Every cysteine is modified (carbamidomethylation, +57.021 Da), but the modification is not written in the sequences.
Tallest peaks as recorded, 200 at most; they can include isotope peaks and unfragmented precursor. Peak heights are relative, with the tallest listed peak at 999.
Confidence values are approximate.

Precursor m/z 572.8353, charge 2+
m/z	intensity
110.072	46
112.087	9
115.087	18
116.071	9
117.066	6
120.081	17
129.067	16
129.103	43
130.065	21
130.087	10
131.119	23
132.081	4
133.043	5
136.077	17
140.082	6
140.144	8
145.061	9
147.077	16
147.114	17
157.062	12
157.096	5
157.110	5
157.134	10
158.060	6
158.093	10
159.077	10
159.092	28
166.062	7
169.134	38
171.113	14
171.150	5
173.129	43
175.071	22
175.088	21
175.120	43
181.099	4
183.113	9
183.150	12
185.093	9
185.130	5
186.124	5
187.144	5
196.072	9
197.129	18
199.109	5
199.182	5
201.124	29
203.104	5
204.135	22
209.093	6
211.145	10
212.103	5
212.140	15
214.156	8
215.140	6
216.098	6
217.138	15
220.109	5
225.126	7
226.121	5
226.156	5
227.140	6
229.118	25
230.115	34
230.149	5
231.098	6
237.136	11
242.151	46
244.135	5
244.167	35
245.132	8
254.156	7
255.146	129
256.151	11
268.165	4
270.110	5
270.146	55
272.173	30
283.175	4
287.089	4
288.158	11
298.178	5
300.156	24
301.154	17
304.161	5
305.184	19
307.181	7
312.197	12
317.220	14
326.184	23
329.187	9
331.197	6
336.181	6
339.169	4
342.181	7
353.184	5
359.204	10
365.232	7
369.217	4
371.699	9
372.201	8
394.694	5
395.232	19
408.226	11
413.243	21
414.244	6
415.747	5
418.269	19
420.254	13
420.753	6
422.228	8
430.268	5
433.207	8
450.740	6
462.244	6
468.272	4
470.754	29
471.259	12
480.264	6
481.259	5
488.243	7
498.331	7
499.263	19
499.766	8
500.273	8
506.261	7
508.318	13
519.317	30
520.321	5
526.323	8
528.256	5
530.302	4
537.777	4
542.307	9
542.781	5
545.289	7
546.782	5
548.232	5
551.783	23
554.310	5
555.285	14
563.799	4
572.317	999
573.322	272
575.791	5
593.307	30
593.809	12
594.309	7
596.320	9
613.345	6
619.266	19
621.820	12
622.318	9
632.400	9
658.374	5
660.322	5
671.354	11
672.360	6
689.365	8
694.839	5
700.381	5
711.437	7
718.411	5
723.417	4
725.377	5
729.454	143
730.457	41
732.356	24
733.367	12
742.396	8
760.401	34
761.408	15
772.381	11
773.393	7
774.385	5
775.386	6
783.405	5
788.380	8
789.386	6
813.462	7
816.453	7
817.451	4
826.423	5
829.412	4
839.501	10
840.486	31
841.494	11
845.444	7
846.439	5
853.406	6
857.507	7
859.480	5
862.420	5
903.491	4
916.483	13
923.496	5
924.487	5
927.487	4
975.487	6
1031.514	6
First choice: SSLQPITTLGK
Match confidence: very strong
Mods: none; Formula: C50H89N13O17; Calculated monoisotopic mass: 1143.6499 Da; Precursor error: +5.3 ppm; Intensity explained: 16%; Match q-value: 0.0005; Protein: Inactive tyrosine-protein kinase 7 (PTK7, Q13308); Residues: 794-804; Residues whose order the peaks leave open: none
Matched peaks: 729.454: y7, 270.146: b3-H2O, 129.103: y1-H2O, 730.457: y7 iso1, 840.486: y8-NH3, 519.317: y5, 175.071: b2, 204.135: y2, 413.243: internal-PITT, 418.269: y4, 147.114: y1, 147.077: a2, 317.220: y3, 420.254: y8-H2O++, 157.062: b2-H2O, 288.158: b3, 841.494: y8-NH3 iso1, 130.087: y1-NH3, 839.501: y8-H2O, 632.400: y6, 526.323: internal-PITTL, 365.232: y7++, 711.437: y7-H2O, 857.507: y8, 420.753: y8-H2O++ iso1, 414.244: internal-PITT iso1, 186.124: y2-H2O, 520.321: y5 iso1

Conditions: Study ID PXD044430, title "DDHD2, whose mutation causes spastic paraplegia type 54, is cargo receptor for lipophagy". The sample was prepared from Homo sapiens. Experimental condition: strain: 293T; material: cell lysate; genotype: FLAG-DDHD2 overexpression; treatment: oleic acid; extract: anti-FLAG immunoprecipitation. enzyme=trypsin. How were the spectra acquired? On Orbitrap Fusion Lumos, using HCD.